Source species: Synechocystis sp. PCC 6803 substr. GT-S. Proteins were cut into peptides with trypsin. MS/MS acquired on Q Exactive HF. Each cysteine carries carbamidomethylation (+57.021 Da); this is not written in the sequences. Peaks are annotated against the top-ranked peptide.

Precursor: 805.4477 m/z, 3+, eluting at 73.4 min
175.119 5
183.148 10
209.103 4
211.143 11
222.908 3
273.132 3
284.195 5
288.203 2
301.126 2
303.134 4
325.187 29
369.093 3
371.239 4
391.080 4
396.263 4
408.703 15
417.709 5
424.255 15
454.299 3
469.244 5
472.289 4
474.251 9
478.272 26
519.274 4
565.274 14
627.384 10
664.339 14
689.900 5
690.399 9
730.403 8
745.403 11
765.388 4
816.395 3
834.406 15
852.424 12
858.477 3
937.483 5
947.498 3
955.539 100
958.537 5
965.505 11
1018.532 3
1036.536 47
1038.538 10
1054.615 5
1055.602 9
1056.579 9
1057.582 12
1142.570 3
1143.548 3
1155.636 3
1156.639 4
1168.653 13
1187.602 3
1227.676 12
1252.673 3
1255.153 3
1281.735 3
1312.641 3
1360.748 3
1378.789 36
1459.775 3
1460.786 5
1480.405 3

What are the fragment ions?
175.119	y1+
371.239	y3+
472.289	y4+
745.403	y6+
858.477	y7+
955.539	y8+
478.272	y8++
1054.615	y9+
1168.653	y10+
1281.735	y11+
1378.789	y12+
689.900	y12++
209.103	b2+
565.274	b6+
664.339	b7+
765.388	b8+
852.424	b9+
965.505	b10+
1036.536	b11+
1360.748	b14+
1459.775	b15+
730.403	b15++
834.406	b9-H2O+
417.709	b9-H2O++
947.498	b10-H2O+
474.251	b10-H2O++
1018.532	b11-H2O+
183.148	internal PL-CO
211.143	internal PL
325.187	internal PLN
424.255	internal PLNV
1460.786	b15+ M+1

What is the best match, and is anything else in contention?
AHADGIVTSLAPLNVPICLTPVR (99%)

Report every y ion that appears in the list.
y1, y3, y4, y6, y7, y8, y9, y10, y11 and y12.

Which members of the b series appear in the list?
b2, b6, b7, b8, b9, b10, b11, b14 and b15.

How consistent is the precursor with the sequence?
The calculated m/z comes out at 805.4457, for an error of +2.5 ppm.